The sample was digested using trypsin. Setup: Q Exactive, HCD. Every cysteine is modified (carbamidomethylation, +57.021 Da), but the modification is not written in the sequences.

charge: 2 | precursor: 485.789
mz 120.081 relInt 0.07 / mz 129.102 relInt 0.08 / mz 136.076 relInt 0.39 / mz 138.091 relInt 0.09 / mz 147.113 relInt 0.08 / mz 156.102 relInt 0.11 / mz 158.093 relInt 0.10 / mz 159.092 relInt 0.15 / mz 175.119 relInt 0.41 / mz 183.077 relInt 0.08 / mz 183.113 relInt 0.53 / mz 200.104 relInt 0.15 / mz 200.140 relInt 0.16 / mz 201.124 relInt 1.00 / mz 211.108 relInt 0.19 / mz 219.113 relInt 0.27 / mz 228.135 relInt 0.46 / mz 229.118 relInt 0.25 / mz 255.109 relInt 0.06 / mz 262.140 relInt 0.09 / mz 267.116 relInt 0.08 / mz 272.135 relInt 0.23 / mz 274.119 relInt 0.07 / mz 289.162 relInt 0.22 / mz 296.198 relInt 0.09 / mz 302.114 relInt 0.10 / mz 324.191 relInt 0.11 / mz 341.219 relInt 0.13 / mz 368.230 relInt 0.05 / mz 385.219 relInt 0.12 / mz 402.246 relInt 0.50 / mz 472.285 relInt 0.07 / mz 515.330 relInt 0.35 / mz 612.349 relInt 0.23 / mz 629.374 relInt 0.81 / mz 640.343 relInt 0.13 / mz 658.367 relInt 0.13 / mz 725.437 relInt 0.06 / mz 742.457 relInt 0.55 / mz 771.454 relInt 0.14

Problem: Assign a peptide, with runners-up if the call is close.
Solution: EVINILNR, 0.99

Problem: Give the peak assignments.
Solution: {"201.124": "a2", "629.374": "y5", "742.457": "y6", "402.246": "y3", "228.135": "internal-IN", "175.119": "y1", "515.330": "y4", "229.118": "b2", "272.135": "y2-NH3", "612.349": "y5-NH3", "289.162": "y2", "211.108": "b2-H2O", "200.140": "internal-IN-CO", "341.219": "internal-INI", "385.219": "y3-NH3", "324.191": "b3-H2O", "158.093": "y1-NH3", "725.437": "y6-NH3"}

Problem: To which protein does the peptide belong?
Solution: Adenylate/guanylate cyclase catalytic domain protein (TDE_0401, Q73QP2), residues 565 to 572.

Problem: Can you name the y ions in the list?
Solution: y1, y2, y3, y4, y5 and y6.

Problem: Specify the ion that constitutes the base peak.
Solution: m/z 201.124 represents a2, namely the first 2 residues (EV), charge 1+, minus CO.